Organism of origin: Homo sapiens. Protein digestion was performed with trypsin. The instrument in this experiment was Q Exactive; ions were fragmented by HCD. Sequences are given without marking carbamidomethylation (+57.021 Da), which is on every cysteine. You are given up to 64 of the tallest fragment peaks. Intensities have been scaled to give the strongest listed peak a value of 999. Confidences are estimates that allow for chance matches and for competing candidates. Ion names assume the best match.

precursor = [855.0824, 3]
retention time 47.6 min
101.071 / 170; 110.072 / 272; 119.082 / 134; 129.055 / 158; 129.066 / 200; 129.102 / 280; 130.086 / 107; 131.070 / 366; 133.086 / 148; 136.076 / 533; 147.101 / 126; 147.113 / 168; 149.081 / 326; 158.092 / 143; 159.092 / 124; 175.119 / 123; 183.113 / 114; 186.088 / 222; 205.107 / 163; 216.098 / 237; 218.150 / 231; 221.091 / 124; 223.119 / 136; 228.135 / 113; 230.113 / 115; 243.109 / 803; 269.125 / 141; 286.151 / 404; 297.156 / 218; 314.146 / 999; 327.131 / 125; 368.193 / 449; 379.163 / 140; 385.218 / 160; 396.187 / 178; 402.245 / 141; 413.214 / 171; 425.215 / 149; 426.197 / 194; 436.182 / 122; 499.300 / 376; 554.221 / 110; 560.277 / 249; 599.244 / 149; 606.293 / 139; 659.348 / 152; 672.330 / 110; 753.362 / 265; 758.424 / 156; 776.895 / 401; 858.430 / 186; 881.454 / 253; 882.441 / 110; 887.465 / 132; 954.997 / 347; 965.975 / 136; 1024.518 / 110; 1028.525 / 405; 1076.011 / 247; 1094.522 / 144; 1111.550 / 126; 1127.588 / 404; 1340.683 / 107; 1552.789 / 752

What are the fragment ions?
a2 = 101.07 | b2 = 129.07 | y1-H2O = 129.10 | y1-NH3 = 130.09 | Y immonium = 136.08 | y1 = 147.11 | internal AN-CO = 158.09 | internal AN = 186.09 | internal TN = 216.10 | y2 = 218.15 | internal GY = 221.09 | internal AVG = 228.14 | b3 = 243.11 | a4 = 286.15 | b4 = 314.15 | internal PDN = 327.13 | internal YTN = 379.16 | a5 = 385.22 | b5-NH3 = 396.19 | b5 = 413.21 | internal PDNV = 426.20 | internal GYTN = 436.18 | y5 = 606.29 | y6 = 753.36 | y13++ = 776.90 | y14++ = 858.43 | y7 = 881.45 | y16++ = 965.98 | y8 = 1028.53 | y18++ = 1076.01 | y9 = 1127.59 | y13 = 1552.79

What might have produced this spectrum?
GANAVGYTNYPDNVVFKFCEVAK
Assignment confidence: confident

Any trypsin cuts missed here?
1 skipped, after K17.